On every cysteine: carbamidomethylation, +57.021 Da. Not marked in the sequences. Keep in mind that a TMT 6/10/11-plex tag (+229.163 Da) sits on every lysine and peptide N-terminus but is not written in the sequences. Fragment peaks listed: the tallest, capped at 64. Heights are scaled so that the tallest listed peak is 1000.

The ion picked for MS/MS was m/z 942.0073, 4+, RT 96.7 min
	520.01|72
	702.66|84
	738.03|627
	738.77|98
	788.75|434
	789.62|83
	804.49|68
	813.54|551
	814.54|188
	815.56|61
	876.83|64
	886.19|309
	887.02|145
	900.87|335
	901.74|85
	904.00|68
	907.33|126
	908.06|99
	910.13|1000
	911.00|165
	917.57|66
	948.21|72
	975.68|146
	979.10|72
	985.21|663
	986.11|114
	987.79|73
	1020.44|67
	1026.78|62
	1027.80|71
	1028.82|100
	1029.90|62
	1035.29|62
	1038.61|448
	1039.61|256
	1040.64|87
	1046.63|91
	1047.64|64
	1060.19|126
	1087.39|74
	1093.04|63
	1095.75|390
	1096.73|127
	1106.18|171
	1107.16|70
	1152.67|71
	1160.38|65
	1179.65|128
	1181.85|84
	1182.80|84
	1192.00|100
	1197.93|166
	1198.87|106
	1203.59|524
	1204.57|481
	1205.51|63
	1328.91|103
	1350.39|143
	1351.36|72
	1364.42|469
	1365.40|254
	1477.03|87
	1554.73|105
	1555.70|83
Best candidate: GLQYLLEKGDYKDSGD[Dehydrated]FGAPQPQVQSVR (tentative); GLQYLLEKGDYKDS[Dehydrated]GDFGAPQPQVQSVR (doubtful); GLQYLLEKGD[Dehydrated]YKDSGDFGAPQPQVQSVR (doubtful); GLQYLLEKGDYKD[Dehydrated]SGDFGAPQPQVQSVR (doubtful)
Observed mass: 3764.000 Da
Ion assignments, assuming the first: 520.01 (y9^2+), 702.66 (b8^2+), 788.75 (b10^2+), 804.49 (b5), 813.54 (y7), 814.54 (y7 13C), 886.19 (b18^3+), 907.33 (y21^3+), 910.13 (b19^3+), 917.57 (b6), 985.21 (b21^3+), 1020.44 (y9-18), 1038.61 (y9), 1039.61 (y9 13C), 1046.63 (b7), 1047.64 (b7 13C), 1060.19 (b23^3+), 1093.04 (b24^3+), 1095.75 (y18^2+), 1106.18 (b13^2+), 1160.38 (y27^3+), 1181.85 (y20^2+), 1197.93 (b27^3+), 1328.91 (b18^2+), 1364.42 (b19^2+), 1477.03 (b21^2+), 1554.73 (y15), 1555.70 (y15 13C)

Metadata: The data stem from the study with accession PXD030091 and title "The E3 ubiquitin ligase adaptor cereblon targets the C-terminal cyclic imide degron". The study's record names Homo sapiens and Bos taurus. Sample details: material: eye lens; extract: tryptic peptides, high-pH reversed-phase fraction; fraction: 4. Peptides were generated by digestion with trypsin. Acquisition details: instrument Orbitrap Fusion Lumos, fragmentation CID. The fragment scans are low resolution (about ±0.5 m/z).